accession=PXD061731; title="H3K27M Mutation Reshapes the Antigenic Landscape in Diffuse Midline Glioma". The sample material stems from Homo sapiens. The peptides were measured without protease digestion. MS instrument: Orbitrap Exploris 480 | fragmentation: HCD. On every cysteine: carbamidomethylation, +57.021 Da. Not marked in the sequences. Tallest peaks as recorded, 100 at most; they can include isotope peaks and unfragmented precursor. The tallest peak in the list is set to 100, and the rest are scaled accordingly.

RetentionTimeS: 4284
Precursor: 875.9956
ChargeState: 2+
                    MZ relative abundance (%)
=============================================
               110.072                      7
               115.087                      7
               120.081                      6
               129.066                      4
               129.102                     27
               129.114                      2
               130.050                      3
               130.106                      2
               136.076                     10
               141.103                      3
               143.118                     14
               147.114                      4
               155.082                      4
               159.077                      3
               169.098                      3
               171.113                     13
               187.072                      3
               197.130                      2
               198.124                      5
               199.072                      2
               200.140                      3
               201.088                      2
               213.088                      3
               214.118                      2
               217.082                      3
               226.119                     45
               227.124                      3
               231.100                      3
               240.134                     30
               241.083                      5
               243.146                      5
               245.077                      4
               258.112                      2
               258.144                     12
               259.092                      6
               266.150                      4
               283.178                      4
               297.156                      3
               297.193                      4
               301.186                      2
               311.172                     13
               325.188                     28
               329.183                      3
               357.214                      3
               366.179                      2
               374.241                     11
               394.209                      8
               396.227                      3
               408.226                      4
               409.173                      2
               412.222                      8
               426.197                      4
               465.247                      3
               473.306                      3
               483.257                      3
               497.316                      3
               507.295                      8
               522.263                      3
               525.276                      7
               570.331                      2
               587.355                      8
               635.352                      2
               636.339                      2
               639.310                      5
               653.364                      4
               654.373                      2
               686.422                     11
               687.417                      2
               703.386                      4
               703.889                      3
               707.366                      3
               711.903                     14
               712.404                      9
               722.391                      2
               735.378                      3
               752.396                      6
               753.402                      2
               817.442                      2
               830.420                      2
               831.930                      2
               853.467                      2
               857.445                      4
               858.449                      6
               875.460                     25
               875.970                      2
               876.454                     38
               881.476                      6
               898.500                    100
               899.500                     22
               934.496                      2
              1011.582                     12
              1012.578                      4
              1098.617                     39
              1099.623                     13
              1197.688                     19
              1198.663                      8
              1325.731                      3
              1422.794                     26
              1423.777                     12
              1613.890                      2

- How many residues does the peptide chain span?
  The peptide has 17 residues.

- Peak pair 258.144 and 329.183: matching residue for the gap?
  They sit 71.039 apart, and that matches alanine (A) (residue mass 71.037).

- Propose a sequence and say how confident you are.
  GISAPQVSIPDVNVNLK (99%)

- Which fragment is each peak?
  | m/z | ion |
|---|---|
| 129.102 | y1-H2O |
| 130.106 | y1-H2O iso1 |
| 141.103 | int AP-CO |
| 143.118 | a2 |
| 147.114 | y1 |
| 159.077 | int SA |
| 169.098 | int AP |
| 171.113 | b2 |
| 198.124 | int PQ-CO |
| 213.088 | int PD |
| 214.118 | int VN |
| 226.119 | int PQ |
| 227.124 | int PQ iso1 |
| 240.134 | b3-H2O |
| 258.144 | b3 |
| 297.156 | int APQ |
| 301.186 | a4 |
| 311.172 | b4-H2O |
| 325.188 | int PQV |
| 329.183 | b4 |
| 357.214 | y3-NH3 |
| 374.241 | y3 |
| 396.227 | int APQV |
| 408.226 | b5-H2O |
| 412.222 | int PQVS |
| 426.197 | int PDVN |
| 473.306 | y4 |
| 570.331 | y5-NH3 |
| 587.355 | y5 |
| 635.352 | b7-H2O |
| 636.339 | b7-NH3 |
| 639.310 | int PDVNVN |
| 653.364 | b7 |
| 654.373 | b7 iso1 |
| 686.422 | y6 |
| 703.386 | y13-NH3²⁺ |
| 703.889 | y13-NH3²⁺ iso1 |
| 711.903 | y13²⁺ |
| 712.404 | y13²⁺ iso1 |
| 722.391 | b8-H2O |
| 853.467 | b9 |
| 881.476 | y8-NH3 |
| 898.500 | y8 |
| 899.500 | y8 iso1 |
| 1011.582 | y9 |
| 1012.578 | y9 iso1 |
| 1098.617 | y10 |
| 1099.623 | y10 iso1 |
| 1197.688 | y11 |
| 1325.731 | y12 |
| 1422.794 | y13 |

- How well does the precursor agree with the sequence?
  The computed m/z is 875.9885; the error is therefore +8.1 ppm.